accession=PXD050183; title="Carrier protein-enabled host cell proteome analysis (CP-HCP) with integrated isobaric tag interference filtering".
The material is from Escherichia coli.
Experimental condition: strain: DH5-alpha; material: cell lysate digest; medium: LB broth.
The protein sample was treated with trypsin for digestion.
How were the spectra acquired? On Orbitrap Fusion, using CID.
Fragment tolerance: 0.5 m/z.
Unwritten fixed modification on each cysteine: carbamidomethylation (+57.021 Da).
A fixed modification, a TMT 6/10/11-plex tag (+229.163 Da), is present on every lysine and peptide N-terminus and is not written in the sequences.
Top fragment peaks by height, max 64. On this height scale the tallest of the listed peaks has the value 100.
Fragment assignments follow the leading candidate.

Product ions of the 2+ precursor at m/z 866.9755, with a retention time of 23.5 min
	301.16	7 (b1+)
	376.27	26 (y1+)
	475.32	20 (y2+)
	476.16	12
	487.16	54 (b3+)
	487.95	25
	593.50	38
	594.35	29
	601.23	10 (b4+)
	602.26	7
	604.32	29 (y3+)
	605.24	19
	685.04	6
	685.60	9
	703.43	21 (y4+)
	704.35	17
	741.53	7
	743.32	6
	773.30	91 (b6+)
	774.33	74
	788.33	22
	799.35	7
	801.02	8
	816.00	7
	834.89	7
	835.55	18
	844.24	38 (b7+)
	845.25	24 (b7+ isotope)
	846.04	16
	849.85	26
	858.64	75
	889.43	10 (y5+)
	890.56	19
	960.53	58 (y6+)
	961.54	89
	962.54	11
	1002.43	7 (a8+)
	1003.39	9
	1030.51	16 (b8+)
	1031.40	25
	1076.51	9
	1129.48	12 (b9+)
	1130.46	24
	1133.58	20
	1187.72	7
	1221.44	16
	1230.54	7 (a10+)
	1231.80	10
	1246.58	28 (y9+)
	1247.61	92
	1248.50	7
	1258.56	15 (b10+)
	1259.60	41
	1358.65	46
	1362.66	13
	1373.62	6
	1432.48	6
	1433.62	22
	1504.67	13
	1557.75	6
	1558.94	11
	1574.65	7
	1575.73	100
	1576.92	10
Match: AADNGDAWVEVK - 99%
Mods: only the fixed ones; Chemical formula: C71[13C]8H123N17[15N]2O24; Calculated monoisotopic mass: 1731.9197 Da; Share of listed intensity explained: 31%; Cleavages seen: 9 of 11; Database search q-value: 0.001; Order not fixed by the main ion series: A2-D3, G5-D6